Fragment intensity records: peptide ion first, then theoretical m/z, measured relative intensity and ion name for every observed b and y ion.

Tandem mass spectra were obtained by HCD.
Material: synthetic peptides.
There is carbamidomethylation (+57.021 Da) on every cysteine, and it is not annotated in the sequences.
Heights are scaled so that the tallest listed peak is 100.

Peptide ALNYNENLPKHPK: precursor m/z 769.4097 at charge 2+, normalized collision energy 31
147.113 (10) y1
185.128 (37) b2
244.166 (100) y2
299.171 (57) b3
381.224 (32) y3
462.235 (10) b4
538.796 (10) y9^2+
606.372 (88) y5
620.328 (13) y10^2+
677.349 (33) y11^2+
705.320 (13) b6
719.456 (17) y6
833.499 (25) y7
932.447 (11) b8
962.542 (25) y8
1076.585 (45) y9
1239.648 (21) y10
1294.654 (7) b11
1353.691 (15) y11

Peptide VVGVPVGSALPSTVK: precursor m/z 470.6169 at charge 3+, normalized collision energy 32
147.113 (53) y1
199.144 (49) b2
246.181 (8) y2
256.166 (41) b3
266.160 (23) y5^2+
355.234 (16) b4
434.261 (8) y4
452.287 (8) b5
528.308 (36) y11^2+
531.314 (100) y5
644.398 (14) y6
859.488 (49) y9
958.557 (12) y10
1055.609 (11) y11

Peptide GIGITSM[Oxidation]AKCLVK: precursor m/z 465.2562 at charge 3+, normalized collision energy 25
147.113 (4) y1
171.113 (10) b2
228.134 (3) b3
246.181 (1) y2
341.218 (2) b4
359.265 (1) y3
476.751 (3) y8^2+
519.296 (1) y4
527.275 (18) y9^2+
583.817 (6) y10^2+
612.328 (100) y11^2+
647.391 (1) y5
718.428 (2) y6
865.463 (1) y7
952.495 (1) y8
1053.543 (1) y9

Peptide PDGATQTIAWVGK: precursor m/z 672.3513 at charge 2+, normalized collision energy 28
147.113 (26) y1
204.134 (100) y2
213.087 (56) b2
270.108 (42) b3
303.203 (56) y3
341.146 (51) b4
442.193 (18) b5
489.282 (30) y4
502.282 (4) y9^2+
560.319 (47) y5
570.252 (17) b6
623.825 (12) y12^2+
671.299 (16) b7
673.403 (25) y6
774.451 (44) y7
784.384 (10) b8
855.421 (29) b9
902.509 (34) y8
1003.557 (54) y9
1041.500 (15) b10
1074.594 (9) y10
1131.616 (36) y11
1140.568 (13) b11
1246.643 (28) y12

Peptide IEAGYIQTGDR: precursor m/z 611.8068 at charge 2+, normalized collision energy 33
175.119 (15) y1
243.134 (59) b2
288.640 (1) y5^2+
290.146 (1) y2
314.171 (6) b3
345.182 (1) y6^2+
347.167 (7) y3
371.193 (3) b4
426.714 (1) y7^2+
448.215 (15) y4
490.743 (1) y9^2+
534.256 (3) b5
555.265 (1) y10^2+
576.274 (33) y5
647.340 (1) b6
689.358 (41) y6
852.421 (14) y7
909.442 (42) y8
980.480 (100) y9
1109.522 (22) y10

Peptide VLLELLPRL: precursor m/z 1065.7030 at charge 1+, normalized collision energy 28
385.256 (32) y3
455.286 (25) b4
568.370 (52) b5
611.424 (100) y5
681.455 (32) b6
934.608 (26) b8

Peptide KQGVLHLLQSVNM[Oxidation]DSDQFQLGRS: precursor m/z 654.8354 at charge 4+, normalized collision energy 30
106.050 (13) y1
257.161 (4) b2
262.151 (9) y2
319.172 (100) y3
332.200 (17) b6^2+
354.195 (10) y6^2+
388.742 (20) b7^2+
413.251 (4) b4
418.225 (4) y7^2+
432.257 (85) y4
445.285 (12) b8^2+
488.938 (18) b13^3+
509.314 (29) b9^2+
526.335 (6) b5
527.280 (9) b14^3+
552.830 (29) b10^2+
556.291 (11) b15^3+
560.315 (94) y5
594.633 (8) b16^3+
602.364 (32) b11^2+
637.319 (10) b17^3+
659.385 (48) b12^2+
663.394 (14) b6
686.342 (8) b18^3+
707.383 (84) y6
732.903 (15) b13^2+
776.478 (8) b7
790.417 (16) b14^2+
833.933 (10) b15^2+
835.442 (31) y7
889.562 (8) b8
891.446 (16) b16^2+
950.469 (21) y8
955.475 (22) b17^2+
1017.620 (9) b9
1037.501 (10) y9
1152.528 (5) y10

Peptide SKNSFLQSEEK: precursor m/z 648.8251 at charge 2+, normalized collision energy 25
147.113 (12) y1
216.134 (85) b2
276.155 (23) y2
330.177 (21) b3
405.198 (4) y3
417.209 (11) b4
492.230 (25) y4
541.262 (2) y9^2+
564.278 (10) b5
575.772 (1) b10^2+
605.309 (16) y10^2+
620.289 (21) y5
677.362 (11) b6
733.373 (32) y6
805.420 (8) b7
880.441 (22) y7
892.452 (2) b8
967.473 (39) y8
1021.495 (12) b9
1081.516 (100) y9
1150.537 (8) b10

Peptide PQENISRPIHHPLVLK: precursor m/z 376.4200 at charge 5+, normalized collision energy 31
147.113 (100) y1
226.119 (89) b2
260.197 (58) y2
285.205 (29) y5^2+
353.734 (12) y6^2+
355.161 (45) b3
359.265 (34) y3
432.935 (20) y11^3+
461.741 (5) b8^2+
469.204 (49) b4
470.630 (3) y12^3+
472.349 (16) y4
507.276 (6) b13^3+
518.283 (3) b9^2+
569.402 (52) y5
586.812 (7) b10^2+
706.461 (7) y6
760.410 (12) b13^2+
1035.558 (4) b9
1172.617 (4) b10

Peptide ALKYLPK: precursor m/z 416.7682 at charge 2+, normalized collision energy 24
147.113 (20) y1
185.128 (37) b2
244.166 (88) y2
295.189 (1) b5^2+
313.223 (7) b3
324.708 (70) y5^2+
343.715 (2) b6^2+
357.250 (15) y3
381.250 (56) y6^2+
476.287 (15) b4
520.313 (51) y4
589.371 (35) b5
648.408 (100) y5
686.424 (6) b6
761.492 (8) y6